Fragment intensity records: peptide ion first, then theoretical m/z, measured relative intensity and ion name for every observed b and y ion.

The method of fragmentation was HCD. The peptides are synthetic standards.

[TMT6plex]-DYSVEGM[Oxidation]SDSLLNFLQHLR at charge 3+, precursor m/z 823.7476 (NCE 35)
175.1190 58.0 (y1)
288.2030 18.0 (y2)
345.1971 21.0 (b1)
425.2619 30.0 (y3)
464.2616 7.0 (y7++)
508.2605 9.0 (b2)
520.8036 6.0 (y8++)
553.3205 35.0 (y4)
595.2925 48.0 (b3)
666.4045 44.0 (y5)
694.3609 78.0 (b4)
813.4730 44.0 (y6)
823.4035 100.0 (b5)
880.4250 83.0 (b6)
927.5159 92.0 (y7)
1027.4603 17.0 (b7)
1040.6000 69.0 (y8)
1153.6841 16.0 (y9)
1229.5194 11.0 (b9)
1240.7161 19.0 (y10)
1316.5514 10.0 (b10)
1355.7430 10.0 (y11)

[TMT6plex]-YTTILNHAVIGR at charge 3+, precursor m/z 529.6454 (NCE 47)
175.1190 63.6 (y1)
232.1404 29.5 (y2)
326.6981 11.4 (y6++)
345.2245 38.6 (y3)
393.2336 50.0 (b1)
444.2929 65.9 (y4)
494.2812 54.5 (b2)
515.3300 79.5 (y5)
595.3289 100.0 (b3)
652.3889 15.9 (y6)
708.4130 40.9 (b4)
766.4318 11.4 (y7)
821.4970 15.9 (b5)
879.5159 4.5 (y8)
935.5400 9.1 (b6)

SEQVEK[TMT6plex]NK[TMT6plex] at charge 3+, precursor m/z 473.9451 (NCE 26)
217.0819 22.0 (b2)
345.1405 26.0 (b3)
376.2757 9.0 (y1)
424.2919 34.0 (y3++)
444.2089 8.0 (b4)
488.8132 100.0 (y4++)
490.3187 28.0 (y2)
538.3474 88.0 (y5++)
602.3767 70.0 (y6++)

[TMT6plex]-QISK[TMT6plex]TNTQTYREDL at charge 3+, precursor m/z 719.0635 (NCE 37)
132.1019 10.7 (y1)
247.1288 12.5 (y2)
358.2288 100.0 (b1)
458.3050 32.1 (b4++)
471.3128 41.1 (b2)
508.8289 21.4 (b5++)
532.2725 12.5 (y4)
558.3448 14.3 (b3)
565.8503 46.4 (b6++)
616.3741 41.1 (b7++)
680.4034 62.5 (b8++)
695.3359 14.3 (y5)
730.9273 55.4 (b9++)
796.3835 17.9 (y6)
799.4228 10.7 (y11++)
812.4590 17.9 (b10++)
842.9388 44.6 (y12++)
899.4808 64.3 (y13++)
924.4421 12.5 (y7)
1025.4899 8.9 (y8)
1139.5327 14.3 (y9)
1240.5804 16.1 (y10)

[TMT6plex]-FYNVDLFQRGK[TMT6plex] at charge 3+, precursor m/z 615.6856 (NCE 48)
295.2028 6.0 (y3++)
359.2321 6.0 (y4++)
376.2757 32.0 (y1)
377.2386 100.0 (b1)
432.7663 5.0 (y5++)
433.2972 88.0 (y2)
489.3083 35.0 (y6++)
540.3019 47.0 (b2)
546.8218 1.0 (y7++)
589.3983 2.0 (y3)
596.3560 1.0 (y8++)
654.3448 73.0 (b3)
717.4569 2.0 (y4)
734.9091 3.0 (y10++)
735.3906 4.0 (b10++)
753.4133 13.0 (b4)
864.5253 3.0 (y5)
868.4402 68.0 (b5)
977.6094 7.0 (y6)
981.5243 6.0 (b6)
1092.6364 3.0 (y7)
1128.5928 1.0 (b7)
1191.7047 2.0 (y8)
1305.7477 1.0 (y9)

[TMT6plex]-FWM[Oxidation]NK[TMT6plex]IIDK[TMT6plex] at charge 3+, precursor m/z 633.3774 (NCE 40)
376.2757 100.0 (y1)
377.2386 56.0 (b1)
491.3027 34.0 (y2)
537.8680 12.0 (y5++)
563.3179 20.0 (b2)
591.3307 7.0 (b5++)
594.8895 17.0 (y6++)
604.3867 38.0 (y3)
647.8727 4.0 (b6++)
668.4072 3.0 (y7++)
704.4148 2.0 (b7++)
710.3533 1.0 (b3)
717.4708 17.0 (y4)
761.4468 6.0 (y8++)
761.9282 8.0 (b8++)
1521.8864 3.0 (y8)
1522.8492 2.0 (b8)